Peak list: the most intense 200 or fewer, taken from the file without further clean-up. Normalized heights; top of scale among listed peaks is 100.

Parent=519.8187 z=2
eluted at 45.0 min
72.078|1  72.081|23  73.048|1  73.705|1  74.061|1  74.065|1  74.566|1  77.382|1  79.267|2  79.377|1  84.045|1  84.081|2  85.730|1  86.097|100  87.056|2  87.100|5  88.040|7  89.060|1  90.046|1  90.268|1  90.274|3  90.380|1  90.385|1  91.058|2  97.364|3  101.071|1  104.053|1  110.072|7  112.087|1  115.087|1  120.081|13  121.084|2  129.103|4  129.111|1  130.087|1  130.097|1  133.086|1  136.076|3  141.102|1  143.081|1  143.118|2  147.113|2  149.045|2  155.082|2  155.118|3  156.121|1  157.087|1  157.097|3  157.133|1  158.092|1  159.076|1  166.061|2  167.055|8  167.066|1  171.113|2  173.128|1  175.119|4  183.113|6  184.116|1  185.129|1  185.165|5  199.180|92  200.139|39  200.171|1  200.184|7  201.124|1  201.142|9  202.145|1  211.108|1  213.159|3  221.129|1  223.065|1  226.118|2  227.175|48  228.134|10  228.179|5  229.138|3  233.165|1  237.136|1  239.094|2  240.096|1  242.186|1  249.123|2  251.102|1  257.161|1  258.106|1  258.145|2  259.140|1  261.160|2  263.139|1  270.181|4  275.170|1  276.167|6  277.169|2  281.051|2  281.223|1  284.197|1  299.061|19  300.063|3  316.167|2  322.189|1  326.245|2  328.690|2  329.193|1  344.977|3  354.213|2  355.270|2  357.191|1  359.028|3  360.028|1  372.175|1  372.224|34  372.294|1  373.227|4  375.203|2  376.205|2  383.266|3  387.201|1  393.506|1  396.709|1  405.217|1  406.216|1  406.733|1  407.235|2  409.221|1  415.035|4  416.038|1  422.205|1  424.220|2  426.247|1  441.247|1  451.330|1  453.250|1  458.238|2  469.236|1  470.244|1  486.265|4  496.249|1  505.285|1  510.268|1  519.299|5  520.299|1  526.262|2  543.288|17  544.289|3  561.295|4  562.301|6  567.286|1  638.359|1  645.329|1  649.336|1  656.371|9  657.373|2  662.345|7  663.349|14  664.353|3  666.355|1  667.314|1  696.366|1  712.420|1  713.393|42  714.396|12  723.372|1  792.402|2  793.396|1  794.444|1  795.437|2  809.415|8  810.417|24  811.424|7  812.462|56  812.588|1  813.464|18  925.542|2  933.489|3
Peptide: LIVGLGNPGAK
Confidence: 99%
Lower-ranked matches: n/a
Intensity explained: 68%; Backbone bonds with an ion: 9 of 10; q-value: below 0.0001; Protein match: Peptidyl-tRNA hydrolase (pth, A1B1H5); Position in protein: 3-13; Species: Paracoccus denitrificans; Order taken from the database: G9-A10
Peaks accounted for: 72.081 (imm V); 84.081 (imm K-17); 86.097 (imm L/I); 87.056 (imm N); 87.100 (imm L/I iso1); 129.103 (y1-18); 130.087 (y1-17); 143.118 (GL-28 internal); 147.113 (y1); 155.082 (PG internal); 157.097 (VG internal); 171.113 (GL internal); 185.165 (IV-28 internal); 199.180 (a2); 200.139 (y2-18); 200.184 (a2 iso1); 201.124 (y2-17); 213.159 (IV internal); 226.118 (PGA internal); 227.175 (b2); 228.179 (b2 iso1); 257.161 (y3-18); 258.145 (y3-17); 270.181 (IVG internal); 275.170 (y3); 326.245 (b3); 328.690 (y7^2+); 329.193 (y7^2+ iso1); 354.213 (y4-18); 355.270 (a4); 372.224 (y4); 373.227 (y4 iso1); 383.266 (b4); 406.733 (y9^2+); 469.236 (y5-17); 486.265 (y5); 526.262 (y6-17); 543.288 (y6); 544.289 (y6 iso1); 656.371 (y7); 657.373 (y7 iso1); 696.366 (y8-17); 713.393 (y8); 714.396 (y8 iso1); 795.437 (y9-17); 812.462 (y9); 813.464 (y9 iso1); 925.542 (y10)
Further peaks fit a co-eluting peptide: NLFTGVETR/2 at m/z 518.77, with 175.119 (y1); 228.134 (b2); 276.167 (y2); 375.203 (b3); 561.295 (y5); 662.345 (y6); 809.415 (y7)

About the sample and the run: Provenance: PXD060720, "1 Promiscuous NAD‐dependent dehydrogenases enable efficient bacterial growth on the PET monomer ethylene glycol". The biological material was derived from Paracoccus denitrificans SD1. Conditions of this sample: material: cells. The protease used was trypsin. The instrument in this experiment was Orbitrap Exploris 480; ions were fragmented by HCD.